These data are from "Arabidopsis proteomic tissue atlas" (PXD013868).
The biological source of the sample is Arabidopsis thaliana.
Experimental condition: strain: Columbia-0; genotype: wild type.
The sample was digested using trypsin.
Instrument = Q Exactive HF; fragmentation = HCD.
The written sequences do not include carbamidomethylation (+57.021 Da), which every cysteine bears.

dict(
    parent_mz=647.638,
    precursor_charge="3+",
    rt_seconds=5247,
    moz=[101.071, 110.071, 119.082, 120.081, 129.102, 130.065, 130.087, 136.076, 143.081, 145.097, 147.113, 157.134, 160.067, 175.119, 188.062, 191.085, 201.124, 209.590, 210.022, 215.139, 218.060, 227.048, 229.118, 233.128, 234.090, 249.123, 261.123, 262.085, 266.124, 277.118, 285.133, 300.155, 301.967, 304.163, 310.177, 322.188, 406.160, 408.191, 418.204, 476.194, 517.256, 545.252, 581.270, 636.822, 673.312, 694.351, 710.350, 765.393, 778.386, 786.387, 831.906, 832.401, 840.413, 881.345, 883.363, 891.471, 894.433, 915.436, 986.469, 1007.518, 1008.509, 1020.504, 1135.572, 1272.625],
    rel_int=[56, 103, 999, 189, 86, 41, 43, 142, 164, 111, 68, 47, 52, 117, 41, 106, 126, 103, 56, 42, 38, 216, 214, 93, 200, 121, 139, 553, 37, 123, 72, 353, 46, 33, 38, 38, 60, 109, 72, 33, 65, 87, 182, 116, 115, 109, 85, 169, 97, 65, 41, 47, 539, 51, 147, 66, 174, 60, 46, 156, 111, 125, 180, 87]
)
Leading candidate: TCPYFHQLEALYNER
Confidence: almost certain
Bond coverage: 12 of 14 | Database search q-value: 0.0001 | Order taken from the database: T1-C2, P3-Y4
Labelled peaks:
175.119,y1+
304.163,y2+
418.204,y3+
581.270,y4+
694.351,y5+
765.393,y6+
894.433,y7+
1007.518,y8+
1135.572,y9+
1272.625,y10+
636.822,y10++
710.350,y11++
840.413,y13++
262.085,b2+
831.906,y13-NH3++
234.090,a2+
408.191,internal PYF
545.252,internal PYFH
673.312,internal PYFHQ
101.071,imm. Q
110.071,imm. H
120.081,imm. F
136.076,imm. Y
832.401,y13-NH3++ iso1